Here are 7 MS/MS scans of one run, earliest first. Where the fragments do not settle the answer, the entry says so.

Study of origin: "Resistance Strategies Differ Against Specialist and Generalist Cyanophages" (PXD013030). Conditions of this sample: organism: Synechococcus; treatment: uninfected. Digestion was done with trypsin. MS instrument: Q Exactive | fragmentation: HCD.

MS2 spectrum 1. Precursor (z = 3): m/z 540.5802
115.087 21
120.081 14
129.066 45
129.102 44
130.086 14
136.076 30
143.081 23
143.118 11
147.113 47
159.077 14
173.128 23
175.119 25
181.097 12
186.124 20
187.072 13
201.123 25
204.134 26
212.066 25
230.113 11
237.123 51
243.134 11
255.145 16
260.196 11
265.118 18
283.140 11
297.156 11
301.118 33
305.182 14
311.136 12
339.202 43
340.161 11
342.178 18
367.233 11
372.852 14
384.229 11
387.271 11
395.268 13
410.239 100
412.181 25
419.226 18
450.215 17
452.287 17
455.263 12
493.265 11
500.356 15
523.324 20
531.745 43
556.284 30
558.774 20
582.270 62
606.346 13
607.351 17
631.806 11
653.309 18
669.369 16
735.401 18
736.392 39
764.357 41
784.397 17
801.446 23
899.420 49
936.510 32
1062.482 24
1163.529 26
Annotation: 147.113 y1; 204.134 y2; 305.182 y3; 419.226 y4; 556.284 y5; 669.369 y6; 784.397 y7; 899.420 y8; 450.215 y8^2; 1062.482 y9; 531.745 y9^2; 1163.529 y10; 582.270 y10^2; 631.806 y11^2; 129.066 b2; 129.102 y1-H2O; 130.086 y1-NH3; 186.124 y2-H2O; 136.076 Y immonium
Proposed peptides:
* GAS(fo)NVTYDDIHNTGK 85%
* other 15%
Calculated mass: 1618.7223 Da | Precursor mass error: -2.2 ppm | Precursor neutral mass: 1618.719 Da | Order taken from the database: G1-A2, S3-N4

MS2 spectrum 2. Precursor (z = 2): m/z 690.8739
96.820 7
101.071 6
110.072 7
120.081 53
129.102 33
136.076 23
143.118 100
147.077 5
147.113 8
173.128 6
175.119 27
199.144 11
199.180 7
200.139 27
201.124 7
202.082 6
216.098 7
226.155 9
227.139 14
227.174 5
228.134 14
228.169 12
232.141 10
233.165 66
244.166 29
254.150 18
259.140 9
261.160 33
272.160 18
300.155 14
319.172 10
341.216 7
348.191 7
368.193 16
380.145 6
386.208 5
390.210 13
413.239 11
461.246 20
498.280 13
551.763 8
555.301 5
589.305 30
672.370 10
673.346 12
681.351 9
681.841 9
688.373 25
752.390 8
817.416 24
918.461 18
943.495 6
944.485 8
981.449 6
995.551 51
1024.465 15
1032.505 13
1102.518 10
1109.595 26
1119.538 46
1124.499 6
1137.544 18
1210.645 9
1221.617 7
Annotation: 147.113 y1; 244.166 y2; 995.551 y9; 498.280 y9^2; 1109.595 y10; 555.301 y10^2; 1210.645 y11; 272.160 b2; 129.102 y1-H2O; 226.155 y2-H2O; 227.139 y2-NH3; 254.150 b2-H2O; 368.193 b3-H2O; 143.118 a1; 101.071 Q immonium
Proposed peptides:
* (cam)-LTNPEQVQGLPK 35%
* other 65%
Precursor neutral mass: 1379.733 Da

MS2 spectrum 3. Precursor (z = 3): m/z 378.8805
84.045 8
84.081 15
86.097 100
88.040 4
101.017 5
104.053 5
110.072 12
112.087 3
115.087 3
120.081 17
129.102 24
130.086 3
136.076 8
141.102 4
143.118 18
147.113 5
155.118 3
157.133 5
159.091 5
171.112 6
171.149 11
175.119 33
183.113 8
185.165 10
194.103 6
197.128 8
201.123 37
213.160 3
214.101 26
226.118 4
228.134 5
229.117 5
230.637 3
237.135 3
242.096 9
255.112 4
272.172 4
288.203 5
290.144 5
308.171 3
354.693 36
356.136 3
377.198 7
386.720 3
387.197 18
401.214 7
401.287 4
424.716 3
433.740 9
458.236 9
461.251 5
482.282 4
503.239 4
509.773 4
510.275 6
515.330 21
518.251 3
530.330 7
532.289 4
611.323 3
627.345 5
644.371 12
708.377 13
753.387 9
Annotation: 175.119 y1; 482.282 y3; 611.323 y4; 708.377 y5; 354.693 y5^2; 229.117 b2; 88.040 a1; 201.123 a2; 84.045 E-H2O immonium; 86.097 L/I immonium; 110.072 H immonium; 112.087 R-NH3 immonium
Proposed peptides:
* DIVVPEIH(cam)R 35%
* other 65%
Precursor neutral mass: 1133.620 Da

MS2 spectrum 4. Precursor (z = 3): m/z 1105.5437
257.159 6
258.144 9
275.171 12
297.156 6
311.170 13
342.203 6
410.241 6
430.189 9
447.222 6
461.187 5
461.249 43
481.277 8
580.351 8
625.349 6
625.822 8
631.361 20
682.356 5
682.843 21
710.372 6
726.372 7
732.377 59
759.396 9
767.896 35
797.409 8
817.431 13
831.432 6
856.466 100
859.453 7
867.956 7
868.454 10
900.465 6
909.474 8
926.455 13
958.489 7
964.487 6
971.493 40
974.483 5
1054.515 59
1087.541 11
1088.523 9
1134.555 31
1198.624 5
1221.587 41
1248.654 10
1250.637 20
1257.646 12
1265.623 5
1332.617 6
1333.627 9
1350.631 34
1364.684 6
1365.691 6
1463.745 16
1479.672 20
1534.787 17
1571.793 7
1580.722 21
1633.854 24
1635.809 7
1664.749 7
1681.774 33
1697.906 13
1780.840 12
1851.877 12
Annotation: 275.171 y2; 461.249 y3; 631.361 y5; 856.466 y7; 971.493 y8; 1134.555 y9; 1221.587 y10; 1350.631 y11; 1479.672 y12; 1580.722 y13; 1681.774 y14; 1780.840 y15; 1851.877 y16; 430.189 b4; 726.372 b7; 797.409 b8; 926.455 b9; 1054.515 b10; 1250.637 b12; 625.822 b12^2; 1364.684 b13; 682.843 b13^2; 1463.745 b14; 732.377 b14^2; 1534.787 b15; 767.896 b15^2; 1633.854 b16; 817.431 b16^2; 867.956 b17^2; 257.159 y2-H2O; 258.144 y2-NH3; 1332.617 y11-H2O; 1664.749 y14-NH3; 297.156 b3-H2O; 909.474 b18-H2O^2; 974.483 b19-NH3^2; 311.170 int. PVN; 410.241 int. PVNV; 461.187 int. TTEE; 481.277 int. PVNVA; 868.454 b17^2 isotope; 1333.627 y11-H2O isotope; 1365.691 b13 isotope
Proposed peptides:
* (cam)-ASVDPAKAEQPVNVAVTTEESYDPQGLWQK 35%
* ASVD(cam)PAKAEQPVNVAVTTEESYDPQGLWQK 20%
* ASVDPAK(cam)AEQPVNVAVTTEESYDPQGLWQK 5%
* other 40%
Precursor neutral mass: 3313.609 Da

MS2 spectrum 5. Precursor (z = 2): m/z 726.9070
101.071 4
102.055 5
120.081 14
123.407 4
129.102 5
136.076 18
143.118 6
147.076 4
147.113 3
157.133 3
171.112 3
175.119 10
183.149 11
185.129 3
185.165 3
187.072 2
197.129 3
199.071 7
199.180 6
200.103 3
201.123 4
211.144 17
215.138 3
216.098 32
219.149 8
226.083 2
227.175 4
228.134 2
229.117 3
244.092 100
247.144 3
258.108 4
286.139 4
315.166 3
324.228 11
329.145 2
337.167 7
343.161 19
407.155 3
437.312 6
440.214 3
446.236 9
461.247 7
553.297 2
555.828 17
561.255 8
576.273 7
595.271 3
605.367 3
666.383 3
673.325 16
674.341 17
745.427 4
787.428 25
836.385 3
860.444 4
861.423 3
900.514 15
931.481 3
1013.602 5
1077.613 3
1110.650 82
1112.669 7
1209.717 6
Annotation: 175.119 y1; 446.236 y4; 674.341 y6; 787.428 y7; 900.514 y8; 1013.602 y9; 1110.650 y10; 555.828 y10^2; 1209.717 y11; 605.367 y11^2; 244.092 b2; 343.161 b3; 440.214 b4; 553.297 b5; 666.383 b6; 226.083 b2-H2O; 216.098 a2; 315.166 a3; 183.149 int. PL-CO; 187.072 int. DA; 197.129 int. VP; 199.180 int. LI-CO; 201.123 int. EV-CO; 211.144 int. PL; 227.175 int. LI; 229.117 int. EV; 258.108 int. DAA; 324.228 int. PLI; 437.312 int. PLIL; 102.055 E immonium
Proposed peptides:
* (cam)-GEVPLILIDAAER 65%
* GE(cam)VPLILIDAAER 10%
* other 25%
Precursor neutral mass: 1451.799 Da

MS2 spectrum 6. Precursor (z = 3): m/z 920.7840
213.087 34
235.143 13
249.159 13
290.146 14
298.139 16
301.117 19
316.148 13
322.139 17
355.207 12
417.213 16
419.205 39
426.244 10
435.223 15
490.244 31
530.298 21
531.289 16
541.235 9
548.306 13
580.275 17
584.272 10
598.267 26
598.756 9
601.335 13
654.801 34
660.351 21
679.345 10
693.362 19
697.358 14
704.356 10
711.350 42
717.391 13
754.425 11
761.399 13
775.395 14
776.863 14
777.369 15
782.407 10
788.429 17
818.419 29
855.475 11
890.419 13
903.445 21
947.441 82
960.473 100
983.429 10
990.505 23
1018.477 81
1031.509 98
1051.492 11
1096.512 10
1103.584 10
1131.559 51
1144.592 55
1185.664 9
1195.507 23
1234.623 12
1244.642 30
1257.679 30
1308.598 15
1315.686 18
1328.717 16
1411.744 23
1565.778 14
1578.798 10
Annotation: 679.345 y6; 1051.492 y10; 417.213 b7^2
Proposed peptides:
* EYRVDGLDGFELGGSITVGDFEAGQK with an M+1 precursor 55%
* other 45%
Precursor neutral mass: 2759.330 Da (M+1 peak)

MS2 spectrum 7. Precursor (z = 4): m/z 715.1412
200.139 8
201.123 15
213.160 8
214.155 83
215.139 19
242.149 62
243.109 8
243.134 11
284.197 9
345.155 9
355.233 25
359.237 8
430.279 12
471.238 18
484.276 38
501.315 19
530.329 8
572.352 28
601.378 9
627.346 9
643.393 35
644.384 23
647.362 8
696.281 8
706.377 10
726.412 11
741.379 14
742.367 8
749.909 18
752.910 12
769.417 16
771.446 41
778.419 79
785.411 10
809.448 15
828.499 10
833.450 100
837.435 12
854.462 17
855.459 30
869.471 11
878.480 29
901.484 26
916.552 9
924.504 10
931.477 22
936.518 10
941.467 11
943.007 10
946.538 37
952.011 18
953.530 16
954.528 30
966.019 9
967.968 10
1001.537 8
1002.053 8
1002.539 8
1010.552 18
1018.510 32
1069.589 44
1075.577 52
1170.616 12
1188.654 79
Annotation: 530.329 y6; 1069.589 y11; 749.909 y15^2; 778.419 y16^2; 878.480 y18^2; 952.011 y19^2; 1001.537 y20^2; 215.139 b2; 627.346 b7; 726.412 b8; 855.459 b9; 954.528 b10; 943.007 b19^2; 200.139 y2-H2O; 201.123 y2-NH3; 769.417 y16-H2O^2; 869.471 y18-H2O^2; 936.518 b10-H2O; 1170.616 b12-H2O; 242.149 int. AGL; 243.109 int. GGQ
Proposed peptides:
* TLGGQIGVEVFSLGTEAKPEEIAAAGLAK with an M+1 precursor 90%
Calculated mass: 2855.5280 Da | Precursor neutral mass: 2856.536 Da (M+1 peak) | Order taken from the database: T1-L2, G3-G7, S12-L13, T15-K18, E20-A23, A24-K29